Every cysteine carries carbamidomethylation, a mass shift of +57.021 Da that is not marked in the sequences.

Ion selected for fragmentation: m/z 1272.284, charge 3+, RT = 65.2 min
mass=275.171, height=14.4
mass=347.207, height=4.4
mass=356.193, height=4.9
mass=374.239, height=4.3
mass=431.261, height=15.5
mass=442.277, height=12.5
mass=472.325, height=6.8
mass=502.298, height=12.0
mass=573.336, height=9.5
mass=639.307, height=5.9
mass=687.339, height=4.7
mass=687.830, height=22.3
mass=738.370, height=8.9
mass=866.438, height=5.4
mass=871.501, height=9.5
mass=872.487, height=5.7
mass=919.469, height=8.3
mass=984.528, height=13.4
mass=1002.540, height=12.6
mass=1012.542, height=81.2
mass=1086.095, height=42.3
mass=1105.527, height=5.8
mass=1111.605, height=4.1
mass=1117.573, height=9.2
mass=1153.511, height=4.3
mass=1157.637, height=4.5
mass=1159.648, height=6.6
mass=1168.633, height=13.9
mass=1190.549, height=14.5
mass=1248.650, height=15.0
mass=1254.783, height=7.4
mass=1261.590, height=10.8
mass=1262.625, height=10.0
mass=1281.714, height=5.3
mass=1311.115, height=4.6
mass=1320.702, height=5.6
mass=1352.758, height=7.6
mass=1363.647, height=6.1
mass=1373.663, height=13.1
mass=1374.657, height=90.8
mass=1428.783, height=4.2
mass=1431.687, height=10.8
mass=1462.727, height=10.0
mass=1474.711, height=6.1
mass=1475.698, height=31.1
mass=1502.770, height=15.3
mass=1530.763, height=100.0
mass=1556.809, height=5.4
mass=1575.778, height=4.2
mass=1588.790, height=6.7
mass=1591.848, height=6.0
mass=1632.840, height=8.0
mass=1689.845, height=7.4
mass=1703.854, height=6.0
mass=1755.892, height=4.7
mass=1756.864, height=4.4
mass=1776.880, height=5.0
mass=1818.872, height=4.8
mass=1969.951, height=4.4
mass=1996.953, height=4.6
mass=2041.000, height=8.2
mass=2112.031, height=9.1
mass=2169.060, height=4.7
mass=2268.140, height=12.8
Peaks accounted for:
mz,ion
472.325,y4
871.501,y8
1002.540,y9 +M
1117.573,y10 +N[+0.9840]
639.307,y11^2 +C
1374.657,y12 +P
687.830,y12^2
1475.698,y13 +T
1588.790,y14 +I
1689.845,y15 +T
1776.880,y16 +S
1996.953,y18 +GY
1153.511,b11
1363.647,b13 +PI
1462.727,b14 +V
1632.840,b16 +GI
1703.854,b17 +A
1818.872,b18 +N[+0.9840]
984.528,y9-H2O
1105.527,b22-NH3^2
Peptide: AVGFGDDDFTKPIVGIAN[+0.9840]GYSTITPCN[+0.9840]MGINDLALR
Est. probability: 0.75
Runners-up: AVGFGDDDFTKPIVGIANGYSTITPCN[+0.9840]MGINDLALR selected as M+1 0.15
The extra dalton could be deamidation or an isotope peak.
Protein match: Dihydroxy-acid dehydratase (ilvD, P74689); Residues: 25-60; Organism: Synechocystis sp.; Precursor neutral mass: 3813.830 Da

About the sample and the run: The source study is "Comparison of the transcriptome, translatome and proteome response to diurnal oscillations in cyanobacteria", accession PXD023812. Biological source: Synechocystis sp. PCC 6803 substr. GT-I. Conditions of this sample: strain: PCC 6803 substrain GT-I; material: cells; medium: BG-11; setting: turbidostat photobioreactor, artificial day-night light regime, 7% CO2. Proteins were cut into peptides with trypsin. Run on Q Exactive HF, fragmented with HCD.